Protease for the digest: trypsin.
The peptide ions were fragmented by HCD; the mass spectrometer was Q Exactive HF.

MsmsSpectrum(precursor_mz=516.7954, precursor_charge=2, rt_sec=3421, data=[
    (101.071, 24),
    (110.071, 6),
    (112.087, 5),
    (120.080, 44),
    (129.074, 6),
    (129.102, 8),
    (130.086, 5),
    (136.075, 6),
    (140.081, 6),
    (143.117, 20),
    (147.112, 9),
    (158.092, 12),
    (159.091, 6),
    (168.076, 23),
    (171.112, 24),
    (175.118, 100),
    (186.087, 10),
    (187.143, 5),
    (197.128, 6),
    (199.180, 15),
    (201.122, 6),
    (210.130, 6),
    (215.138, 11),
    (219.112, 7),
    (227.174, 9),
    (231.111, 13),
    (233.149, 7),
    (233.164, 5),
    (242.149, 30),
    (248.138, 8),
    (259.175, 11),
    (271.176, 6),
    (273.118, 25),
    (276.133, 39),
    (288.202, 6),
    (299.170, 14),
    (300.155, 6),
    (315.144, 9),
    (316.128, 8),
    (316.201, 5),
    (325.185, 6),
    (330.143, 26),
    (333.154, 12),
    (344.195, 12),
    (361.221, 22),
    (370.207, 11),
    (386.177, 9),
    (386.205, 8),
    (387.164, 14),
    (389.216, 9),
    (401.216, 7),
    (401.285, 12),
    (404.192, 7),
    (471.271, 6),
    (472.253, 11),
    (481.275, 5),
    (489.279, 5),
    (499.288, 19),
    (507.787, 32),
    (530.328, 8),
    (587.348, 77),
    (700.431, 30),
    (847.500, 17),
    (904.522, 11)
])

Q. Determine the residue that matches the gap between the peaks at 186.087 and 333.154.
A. A difference of 147.067 is observed; it matches phenylalanine (F), residue mass 147.068.

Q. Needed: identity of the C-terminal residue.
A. It is arginine (R).

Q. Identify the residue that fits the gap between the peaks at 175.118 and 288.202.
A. The two peaks differ by 113.084; this matches leucine or isoleucine (L/I), residue mass 113.084.

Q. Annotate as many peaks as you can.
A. a1 101.071; imm R-NH3 112.087; imm F 120.080; internal-LG-CO 143.117; a2 158.092; b2-H2O 168.076; internal-LG 171.112; y1 175.118; b2 186.087; internal-IL-CO 199.180; internal-IL 227.174; y2-NH3 271.176; y2 288.202; internal-LGE 300.155; b3-H2O 315.144; b3-NH3 316.128; b3 333.154; y3 401.285; precursor-H2O++ 507.787; y4 530.328; y5 587.348; y6 700.431; y7 847.500; y8 904.522

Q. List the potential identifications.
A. QGFLGEILR
Probability correct: 99%

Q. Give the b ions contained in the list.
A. b2 and b3.

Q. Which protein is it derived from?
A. Uncharacterized protein LOC116300779 isoform X1 (LOC116300779, A0A6P8IFP2, Actinia tenebrosa), residues 36 to 44.